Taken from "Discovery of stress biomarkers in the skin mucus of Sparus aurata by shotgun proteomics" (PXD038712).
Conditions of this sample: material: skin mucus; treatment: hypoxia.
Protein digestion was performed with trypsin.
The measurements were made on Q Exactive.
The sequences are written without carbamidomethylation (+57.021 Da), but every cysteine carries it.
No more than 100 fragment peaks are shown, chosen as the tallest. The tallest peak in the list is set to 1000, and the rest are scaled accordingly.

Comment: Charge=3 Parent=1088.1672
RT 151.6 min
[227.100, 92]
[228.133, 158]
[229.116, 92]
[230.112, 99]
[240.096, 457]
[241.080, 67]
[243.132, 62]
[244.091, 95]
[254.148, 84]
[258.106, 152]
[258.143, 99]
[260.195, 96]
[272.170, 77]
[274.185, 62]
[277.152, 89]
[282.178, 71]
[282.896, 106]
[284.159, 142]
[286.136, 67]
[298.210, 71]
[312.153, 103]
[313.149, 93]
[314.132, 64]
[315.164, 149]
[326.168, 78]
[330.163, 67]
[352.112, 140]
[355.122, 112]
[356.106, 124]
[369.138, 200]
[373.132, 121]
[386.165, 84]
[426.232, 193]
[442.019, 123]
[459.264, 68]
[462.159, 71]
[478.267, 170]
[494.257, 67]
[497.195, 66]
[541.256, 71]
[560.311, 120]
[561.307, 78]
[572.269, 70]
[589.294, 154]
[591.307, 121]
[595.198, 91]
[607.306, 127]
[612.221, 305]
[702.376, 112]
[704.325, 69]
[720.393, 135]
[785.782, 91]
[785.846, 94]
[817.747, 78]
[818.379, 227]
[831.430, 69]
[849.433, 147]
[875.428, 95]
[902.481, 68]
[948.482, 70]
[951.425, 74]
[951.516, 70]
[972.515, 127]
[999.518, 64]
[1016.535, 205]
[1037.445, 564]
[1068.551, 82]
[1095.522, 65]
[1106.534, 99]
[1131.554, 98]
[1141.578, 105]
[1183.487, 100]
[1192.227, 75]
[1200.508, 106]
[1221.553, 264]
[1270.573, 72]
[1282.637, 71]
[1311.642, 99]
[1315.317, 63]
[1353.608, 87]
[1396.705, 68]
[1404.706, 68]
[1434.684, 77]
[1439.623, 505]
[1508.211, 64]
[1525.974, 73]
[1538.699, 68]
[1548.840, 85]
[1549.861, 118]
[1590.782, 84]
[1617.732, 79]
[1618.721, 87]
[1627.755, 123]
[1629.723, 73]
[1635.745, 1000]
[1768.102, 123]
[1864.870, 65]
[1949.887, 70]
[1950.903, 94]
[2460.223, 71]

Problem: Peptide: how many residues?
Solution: 28 residues.

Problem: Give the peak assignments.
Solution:
- 260.20: y2 +LK
- 478.27: y4 +SM
- 607.31: y5 +E
- 720.39: y6 +L
- 849.43: y7 +E
- 1106.53: y9 +EQ
- 1221.55: y10 +D
- 1439.62: y12 +SM
- 1538.70: y13 +V
- 1635.75: y14 +P
- 818.38: y14++
- 1949.89: y17 +SNL
- 240.10: b2 +(pyro)-QQ
- 369.14: b3 +E
- 497.20: b4 +Q
- 612.22: b5 +D
- 1037.45: b9
- 1200.51: b10 +Y
- 1627.76: b14
- 589.29: y5-H2O
- 702.38: y6-H2O
- 831.43: y7-H2O
- 1617.73: y14-H2O
- 1618.72: y14-NH3
- 352.11: b3-NH3
- 595.20: b5-NH3
- 1183.49: b10-NH3
- 228.13: int. NL
- 230.11: int. QE-CO
- 243.13: int. EL
- 244.09: int. QD
- 258.11: int. QE
- 277.15: int. LY
- 284.16: int. PVS
- 313.15: int. PTN
- 314.13: int. DPT
- 315.16: int. ISN
- 330.16: int. LES
- 355.12: int. EQD-H2O
- 373.13: int. EQD
- 386.17: int. QEQ
- 426.23: int. PTNL
- 1950.90: y17 isotope

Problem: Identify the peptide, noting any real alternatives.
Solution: (pyro)-QQEQDPTNLYISNLPVSMDEQELESMLK
How sure: 0.90
Looks chimeric with: DPVIGQLQQMIDGFQSSSDQLANNITANVR/3 at m/z 1087.20, with y2 274.19, b3 312.15, y4 459.26, y5 560.31, y9 972.52